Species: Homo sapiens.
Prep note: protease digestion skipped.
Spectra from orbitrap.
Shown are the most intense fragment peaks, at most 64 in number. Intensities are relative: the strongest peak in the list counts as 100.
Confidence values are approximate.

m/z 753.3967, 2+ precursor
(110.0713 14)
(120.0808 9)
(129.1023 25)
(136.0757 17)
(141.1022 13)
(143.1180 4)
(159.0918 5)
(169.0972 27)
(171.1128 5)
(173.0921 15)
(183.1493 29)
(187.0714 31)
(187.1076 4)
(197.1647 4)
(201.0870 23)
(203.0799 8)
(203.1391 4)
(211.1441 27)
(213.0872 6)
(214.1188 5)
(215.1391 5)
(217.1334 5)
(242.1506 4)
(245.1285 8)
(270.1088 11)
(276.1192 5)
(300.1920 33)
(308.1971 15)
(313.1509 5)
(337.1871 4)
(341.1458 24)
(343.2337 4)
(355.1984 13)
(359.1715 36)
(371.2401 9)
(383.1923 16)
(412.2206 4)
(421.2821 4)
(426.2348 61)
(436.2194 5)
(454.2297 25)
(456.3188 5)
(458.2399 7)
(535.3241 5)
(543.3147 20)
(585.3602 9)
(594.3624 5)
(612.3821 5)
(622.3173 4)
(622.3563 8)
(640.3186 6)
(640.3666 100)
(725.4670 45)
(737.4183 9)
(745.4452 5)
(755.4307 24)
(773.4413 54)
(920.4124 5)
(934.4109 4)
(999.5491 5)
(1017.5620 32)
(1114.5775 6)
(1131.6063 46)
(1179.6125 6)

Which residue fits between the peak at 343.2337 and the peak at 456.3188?
Difference 113.0851, in line with leucine or isoleucine (L/I) (residue mass 113.0841).

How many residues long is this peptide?
Its length is 14 residues.

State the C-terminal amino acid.
G = glycine.

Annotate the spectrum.
773.44 [b7] | 1131.61 [b10] | 359.17 [int PFN] | 1017.56 [b9] | 187.07 [y2-18] | 755.43 [b7-18] | 120.08 [immonium F] | 585.36 [b5] | 458.24 [int PFNV] | 1114.58 [b10-17] | 999.55 [b9-18] | 745.45 [a7] | 456.32 [b4] | 276.12 [y3] | 343.23 [b3]

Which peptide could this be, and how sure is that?
KLTIESTPFNVAEG
P(correct): 99%